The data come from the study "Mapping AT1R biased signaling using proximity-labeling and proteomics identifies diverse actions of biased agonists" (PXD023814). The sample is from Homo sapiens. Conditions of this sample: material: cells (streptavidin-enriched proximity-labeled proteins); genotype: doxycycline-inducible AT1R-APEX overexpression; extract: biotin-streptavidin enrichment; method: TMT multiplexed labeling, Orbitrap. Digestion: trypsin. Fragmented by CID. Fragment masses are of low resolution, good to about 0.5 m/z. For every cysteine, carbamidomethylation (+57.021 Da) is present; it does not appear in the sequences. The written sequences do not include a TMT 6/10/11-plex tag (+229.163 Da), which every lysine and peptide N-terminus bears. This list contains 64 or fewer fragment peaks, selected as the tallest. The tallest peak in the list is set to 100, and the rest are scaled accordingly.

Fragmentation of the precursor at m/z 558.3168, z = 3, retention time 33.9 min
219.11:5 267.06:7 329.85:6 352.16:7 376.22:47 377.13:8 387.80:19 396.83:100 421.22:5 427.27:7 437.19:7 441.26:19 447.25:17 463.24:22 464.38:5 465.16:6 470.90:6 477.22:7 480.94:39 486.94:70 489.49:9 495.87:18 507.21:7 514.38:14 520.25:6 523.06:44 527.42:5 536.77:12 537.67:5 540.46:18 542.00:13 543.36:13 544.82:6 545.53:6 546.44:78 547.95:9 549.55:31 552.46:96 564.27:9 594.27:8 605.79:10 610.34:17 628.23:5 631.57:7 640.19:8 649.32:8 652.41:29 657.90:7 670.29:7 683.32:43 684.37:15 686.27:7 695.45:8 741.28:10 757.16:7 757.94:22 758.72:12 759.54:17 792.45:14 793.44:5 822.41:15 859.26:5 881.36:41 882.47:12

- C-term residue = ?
  Lysine (K).

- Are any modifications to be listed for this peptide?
  Nope.

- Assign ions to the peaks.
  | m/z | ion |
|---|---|
| 376.22 | y_1 |
| 463.24 | y_2 |
| 564.27 | y_3 |
| 695.45 | y_4 |
| 792.45 | y_5 |
| 396.83 | y_5 2+ |
| 447.25 | y_6 2+ |
| 495.87 | y_7 2+ |
| 657.90 | y_10 2+ |
| 683.32 | b_4 |
| 881.36 | b_6 |
| 441.26 | b_6 2+ |
| 605.79 | b_9 2+ |
| 387.80 | y_5-H2O 2+ |
| 543.36 | y_8-H2O 2+ |
| 480.94 | b_7-H2O 2+ |
| 546.44 | b_8-H2O 2+ |
| 377.13 | y_1 13C |
| 464.38 | y_2 13C |
| 684.37 | b_4 13C |
| 793.44 | y_5 13C |
| 882.47 | b_6 13C |

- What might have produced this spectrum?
  * EPNLPTPMTSK [confident, 99%]

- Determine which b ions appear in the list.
  b4, b6 and b9.

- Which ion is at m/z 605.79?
  mz=605.79; ion=b_9 2+; description=the first 9 residues (EPNLPTPMT), charge 2+

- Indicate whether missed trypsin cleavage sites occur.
  Zero missed sites.

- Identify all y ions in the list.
  y1, y2, y3, y4, y5, y6, y7 and y10.